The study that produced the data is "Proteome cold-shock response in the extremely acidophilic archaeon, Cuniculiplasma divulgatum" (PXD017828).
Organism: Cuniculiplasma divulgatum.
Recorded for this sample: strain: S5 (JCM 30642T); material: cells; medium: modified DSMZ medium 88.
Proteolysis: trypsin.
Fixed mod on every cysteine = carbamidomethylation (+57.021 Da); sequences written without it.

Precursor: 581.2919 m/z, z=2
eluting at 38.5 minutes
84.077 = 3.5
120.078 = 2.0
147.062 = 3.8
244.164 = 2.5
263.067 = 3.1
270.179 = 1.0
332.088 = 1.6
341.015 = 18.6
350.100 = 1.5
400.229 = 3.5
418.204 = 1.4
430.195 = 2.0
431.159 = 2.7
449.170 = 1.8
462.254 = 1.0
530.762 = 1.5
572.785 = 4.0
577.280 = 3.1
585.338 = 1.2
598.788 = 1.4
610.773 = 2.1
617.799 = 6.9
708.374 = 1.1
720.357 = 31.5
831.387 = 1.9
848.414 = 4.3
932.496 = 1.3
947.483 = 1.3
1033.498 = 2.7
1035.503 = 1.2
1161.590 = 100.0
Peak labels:
244.164  y2 +PK
1033.498  y9
430.195  b4
572.785  p-NH3^2+
1161.590  p
First choice: KGDELFNNPK
Assignment confidence: 90%
Molecular formula: C51H80N14O17; Calculated mass: 1160.5826 Da; Precursor mass error: -11.5 ppm; Share of listed intensity explained: 52%; Cleavages seen: 3 of 9; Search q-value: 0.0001; Protein match: Aldo/keto reductase (CPM_1062, A0A1N5UPF3); Location: 223-232; Order not shown by the fragments: G2-E4, L5-N8, P9-K10